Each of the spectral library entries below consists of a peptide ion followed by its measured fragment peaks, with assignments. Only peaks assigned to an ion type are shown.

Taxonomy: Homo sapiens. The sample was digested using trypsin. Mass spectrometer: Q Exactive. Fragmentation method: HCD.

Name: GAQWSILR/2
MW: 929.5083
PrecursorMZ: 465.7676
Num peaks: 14
84.046 17 immonium Q-17
86.097 60 immonium L/I
101.072 100 a_2
129.067 34 b_2
175.121 36 y_1
257.126 12 b_3
271.181 6 y_2-17
288.208 16 y_2
392.732 36 y_6-18(2+)
401.290 8 y_3
488.325 49 y_4
674.405 61 y_5
785.439 15 y_6-17
802.465 11 y_6
Confidence in the match: high

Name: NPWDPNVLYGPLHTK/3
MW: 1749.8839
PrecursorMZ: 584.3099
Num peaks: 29
129.104 42 y_1-18
130.088 17 y_1-17
136.077 91 immonium Y
147.115 39 y_1
159.094 24 immonium W
184.112 10 a_2
195.078 8 b_2-17
212.106 25 b_2
248.163 9 y_2
298.184 13 y_5(2+)
326.694 9 y_6(2+)
367.213 12 y_3-18
385.226 23 y_3
398.193 8 b_3
405.227 8 internal GPLH
408.223 10 y_7(2+)
513.212 38 b_4
595.361 29 y_5
610.277 14 b_5
634.364 9 y_6-18
652.384 64 y_6
707.299 9 b_6-17
724.326 64 b_6
797.420 19 y_7-18
806.356 12 b_7-17
815.453 100 y_7
823.389 53 b_7
928.534 31 y_8
936.459 11 b_8
Confidence in the match: high

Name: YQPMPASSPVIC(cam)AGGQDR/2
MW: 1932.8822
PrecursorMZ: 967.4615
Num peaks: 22
136.077 100 immonium Y
175.121 20 y_1
256.133 4 internal PAS
275.107 6 b_2-17
290.148 5 y_2
292.132 33 b_2
389.187 7 b_3
603.281 4 y_6
698.834 4 y_14-18(2+)
707.848 47 y_14(2+)
763.325 8 y_7
821.893 14 y_16(2+)
858.383 48 y_8-18
876.395 7 y_8
958.463 5 p-18(2+)
959.438 4 b_9
1072.536 34 y_10
1159.565 13 y_11
1246.607 14 y_12
1414.683 71 y_14
1545.700 4 y_15
1642.763 29 y_16
Confidence in the match: high

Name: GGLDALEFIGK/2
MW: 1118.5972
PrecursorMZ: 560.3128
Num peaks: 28
84.046 3 immonium E-18
84.082 7 immonium K-17
86.097 100 immonium L/I
102.056 4 immonium E
115.052 1 b_2
120.082 11 immonium F
129.104 7 y_1-18
130.088 2 y_1-17
143.119 7 internal GL-28
147.115 8 y_1
157.136 2 internal AL-28
171.115 3 internal GL
185.132 2 internal AL
187.109 3 y_2-17
200.142 3 a_3
201.127 3 internal LD-28
204.136 9 y_2
228.138 6 b_3
229.123 2 internal LD
286.142 4 internal GLD
300.162 2 internal LDA
317.222 4 y_3
464.294 4 y_4
575.314 1 y_5-18
593.334 5 y_5
706.417 7 y_6
777.455 8 y_7
892.492 12 y_8
Confidence in the match: high